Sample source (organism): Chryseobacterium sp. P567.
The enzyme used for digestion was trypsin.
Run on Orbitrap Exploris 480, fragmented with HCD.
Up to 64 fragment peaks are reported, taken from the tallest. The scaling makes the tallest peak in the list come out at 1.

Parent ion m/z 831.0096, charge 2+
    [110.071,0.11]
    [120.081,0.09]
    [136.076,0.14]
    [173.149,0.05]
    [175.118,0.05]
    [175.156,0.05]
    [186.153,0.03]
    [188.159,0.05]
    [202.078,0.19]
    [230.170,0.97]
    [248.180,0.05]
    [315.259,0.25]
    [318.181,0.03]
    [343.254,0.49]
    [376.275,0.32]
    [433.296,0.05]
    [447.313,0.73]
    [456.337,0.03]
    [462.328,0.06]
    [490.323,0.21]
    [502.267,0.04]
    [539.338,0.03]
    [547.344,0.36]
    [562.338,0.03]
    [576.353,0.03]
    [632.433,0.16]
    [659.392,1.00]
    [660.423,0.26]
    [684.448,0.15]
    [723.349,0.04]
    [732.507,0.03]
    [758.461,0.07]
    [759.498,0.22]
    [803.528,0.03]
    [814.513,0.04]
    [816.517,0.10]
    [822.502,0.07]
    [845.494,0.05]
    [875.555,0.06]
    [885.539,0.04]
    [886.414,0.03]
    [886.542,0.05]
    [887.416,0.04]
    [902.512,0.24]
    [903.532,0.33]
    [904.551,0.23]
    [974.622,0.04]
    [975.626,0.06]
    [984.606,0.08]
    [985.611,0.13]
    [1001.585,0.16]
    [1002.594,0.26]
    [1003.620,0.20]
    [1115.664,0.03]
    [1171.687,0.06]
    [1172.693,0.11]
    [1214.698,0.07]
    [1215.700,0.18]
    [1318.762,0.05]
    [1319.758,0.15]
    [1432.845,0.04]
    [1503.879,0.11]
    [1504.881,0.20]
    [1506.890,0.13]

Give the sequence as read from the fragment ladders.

Precursor m/z 831.0096, charge 2+, neutral mass 1660.005 Da.

From the C-terminus, the y series, with water plus one proton (19.018) as its origin:
y1 376.275: +357.257 = K(+229.16)
y2 447.313: +71.038 = A
y3 562.338: +115.025 = D
y4 659.392: +97.054 = P
y5 758.461: +99.069 = V
y6 845.494: +87.033 = S
y7 902.512: +57.018 = G
y8 1001.585: +99.073 = V
y10 1171.687: +170.102 = perhaps A + V, or G + L/I (order unknown)
y11 1318.762: +147.075 = F
Mass difference, last y ion to MH+: 342.25 = L/I with the terminal +229.16

b fragments, read from the N-terminus, starting with one proton (1.007):
b1 343.254: +342.247 = L/I with the terminal +229.16
b2 490.323: +147.069 = F
b3 547.344: +57.021 = G
b4 660.423: +113.079 = L/I
b5 759.498: +99.075 = V
b6 816.517: +57.019 = G
b? 1214.698: +398.181 = a gap, left open
Going from the last b ion to the whole peptide (MH+ minus water): 428.30 = perhaps A + K(+229.16) (order unknown)

The peptide that matches is [+229.1629]-LFGIVGSVPDAK[+229.1629], with a calculated mass of 1659.997 Da. Note that the steps do not separate L from I.

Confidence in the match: 90%
Matched peaks:
ion	m/z
immonium F	120.081
whole tag	230.170
a1	315.259
internal FGI	318.181
b1	343.254
y1	376.275
y2	447.313
a2	462.328
b2	490.323
b3	547.344
y3	562.338
a4	632.433
y4	659.392
b4	660.423
y5	758.461
b5	759.498
b6	816.517
y6	845.494
b7-H2O	885.539
b7-H2O 13C	886.542
y7	902.512
b8-H2O	984.606
y8	1001.585
y10	1171.687
b10	1214.698
y11	1318.762